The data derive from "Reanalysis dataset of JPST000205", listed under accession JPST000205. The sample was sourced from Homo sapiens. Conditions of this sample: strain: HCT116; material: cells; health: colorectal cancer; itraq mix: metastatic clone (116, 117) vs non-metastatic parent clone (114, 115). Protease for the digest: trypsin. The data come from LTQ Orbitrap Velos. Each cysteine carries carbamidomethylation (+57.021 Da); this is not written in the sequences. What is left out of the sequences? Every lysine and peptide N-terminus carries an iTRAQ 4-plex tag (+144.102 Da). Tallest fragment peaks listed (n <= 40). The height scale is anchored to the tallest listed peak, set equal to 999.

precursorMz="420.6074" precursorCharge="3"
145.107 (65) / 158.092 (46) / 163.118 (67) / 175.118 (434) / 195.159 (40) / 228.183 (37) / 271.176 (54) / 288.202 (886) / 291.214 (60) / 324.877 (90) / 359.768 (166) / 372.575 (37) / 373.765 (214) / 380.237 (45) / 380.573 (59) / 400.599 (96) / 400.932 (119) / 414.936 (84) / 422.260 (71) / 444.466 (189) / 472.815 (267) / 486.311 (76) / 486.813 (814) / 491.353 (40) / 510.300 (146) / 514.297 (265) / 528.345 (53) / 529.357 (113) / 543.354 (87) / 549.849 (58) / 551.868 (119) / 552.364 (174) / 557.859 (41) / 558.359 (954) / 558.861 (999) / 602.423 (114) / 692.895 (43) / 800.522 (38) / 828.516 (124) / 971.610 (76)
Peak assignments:
m/z 175.118: y1 +R
m/z 288.202: y2 +L
m/z 514.297: y4 +PE
m/z 422.260: y6 2+ +GK
m/z 373.765: b3 2+ +KGK
m/z 486.813: b5 2+ +PE
m/z 543.354: b6 2+ +L
m/z 158.092: y1-NH3
m/z 271.176: y2-NH3
m/z 414.936: p-NH3 3+
m/z 145.107: whole tag
Top candidate: KGKPELR
Chance of being right: 0.90
Lower-ranked matches: none
Modified residues: only the fixed ones
Calculated monoisotopic mass: 1258.8087 Da
Share of listed intensity explained: 40%
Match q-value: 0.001
Observed mass: 1258.800 Da
Stretches of unproven order: G2-K3, P4-E5